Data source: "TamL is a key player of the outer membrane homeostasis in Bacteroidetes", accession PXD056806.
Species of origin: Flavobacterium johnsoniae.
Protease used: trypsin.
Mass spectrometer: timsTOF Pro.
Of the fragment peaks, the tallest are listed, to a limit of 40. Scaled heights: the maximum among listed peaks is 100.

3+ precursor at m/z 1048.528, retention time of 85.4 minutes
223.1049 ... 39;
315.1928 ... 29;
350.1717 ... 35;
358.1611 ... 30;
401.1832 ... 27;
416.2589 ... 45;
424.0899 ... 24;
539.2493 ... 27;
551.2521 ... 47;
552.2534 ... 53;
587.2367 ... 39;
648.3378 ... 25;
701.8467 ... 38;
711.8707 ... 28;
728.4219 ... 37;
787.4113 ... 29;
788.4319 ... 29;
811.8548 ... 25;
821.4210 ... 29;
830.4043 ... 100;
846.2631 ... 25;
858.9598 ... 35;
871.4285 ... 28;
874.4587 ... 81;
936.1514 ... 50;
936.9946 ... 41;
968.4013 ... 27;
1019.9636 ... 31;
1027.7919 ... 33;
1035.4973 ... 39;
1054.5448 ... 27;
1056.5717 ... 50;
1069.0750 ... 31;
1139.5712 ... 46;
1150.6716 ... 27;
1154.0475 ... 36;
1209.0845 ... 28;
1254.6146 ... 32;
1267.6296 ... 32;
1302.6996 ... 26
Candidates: {"SYVSNPSILILDEATSSIDTYSEELIQR": 0.60, "something unlisted": 0.40}
Observed mass: 3142.562 Da
Ion assignments: 830.4043 b8-H2O | 874.4587 y7 | 1056.5717 b10-H2O | 551.2521 b5 | 1139.5712 y20-H2O²⁺ | 416.2589 y3 | 223.1049 a2 | 1035.4973 y18²⁺ | 350.1717 b3 | 358.1611 int. LDE | 1302.6996 b12